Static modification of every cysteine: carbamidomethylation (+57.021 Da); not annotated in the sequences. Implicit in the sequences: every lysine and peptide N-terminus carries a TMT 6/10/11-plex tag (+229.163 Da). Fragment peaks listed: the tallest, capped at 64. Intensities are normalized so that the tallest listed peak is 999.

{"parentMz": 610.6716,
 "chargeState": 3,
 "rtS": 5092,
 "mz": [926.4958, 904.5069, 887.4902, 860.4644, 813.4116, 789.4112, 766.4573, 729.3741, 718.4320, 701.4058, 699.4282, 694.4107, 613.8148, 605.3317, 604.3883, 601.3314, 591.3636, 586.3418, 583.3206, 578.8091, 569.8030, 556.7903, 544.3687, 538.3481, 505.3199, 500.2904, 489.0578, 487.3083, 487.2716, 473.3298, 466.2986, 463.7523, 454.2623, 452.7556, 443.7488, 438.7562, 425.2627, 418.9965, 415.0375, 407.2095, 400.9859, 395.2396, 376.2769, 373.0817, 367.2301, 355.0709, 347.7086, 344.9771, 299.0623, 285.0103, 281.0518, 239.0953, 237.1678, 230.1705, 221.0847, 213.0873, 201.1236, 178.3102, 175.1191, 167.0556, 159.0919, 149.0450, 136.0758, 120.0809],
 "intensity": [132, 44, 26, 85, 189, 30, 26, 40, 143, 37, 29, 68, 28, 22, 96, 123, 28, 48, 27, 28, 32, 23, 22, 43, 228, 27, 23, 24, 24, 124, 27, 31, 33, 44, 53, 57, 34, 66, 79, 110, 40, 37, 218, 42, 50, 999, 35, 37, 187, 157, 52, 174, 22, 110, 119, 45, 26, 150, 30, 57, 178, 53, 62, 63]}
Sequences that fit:
- HSFPDLWNVEK - 0.99
PTMs: only the fixed ones
Intensity explained: 37%
Cleavages seen: 9 of 10
Explained peaks:
  120.0809 imm. F
  159.0919 imm. W
  230.1705 whole tag
  367.2301 b1
  376.2769 y1
  407.2095 b5²⁺
  452.7556 y5²⁺
  454.2623 b2
  463.7523 b6²⁺
  487.3083 y2-H2O
  505.3199 y2
  556.7903 b7²⁺
  583.3206 b3-H2O
  601.3314 b3
  604.3883 y3
  613.8148 b8²⁺
  701.4058 y4-NH3
  718.4320 y4
  813.4116 b5
  887.4902 y5-NH3
  904.5069 y5
  926.4958 b6

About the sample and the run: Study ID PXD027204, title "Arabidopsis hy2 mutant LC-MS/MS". Source organism: Arabidopsis thaliana. Conditions of this sample: strain: Col-4; material: seedlings; genotype: wild type; medium: half-strength Murashige and Skoog, 1% sucrose, agar; fraction: 5. The sample was digested using trypsin. These are HCD spectra acquired on Orbitrap Fusion Lumos.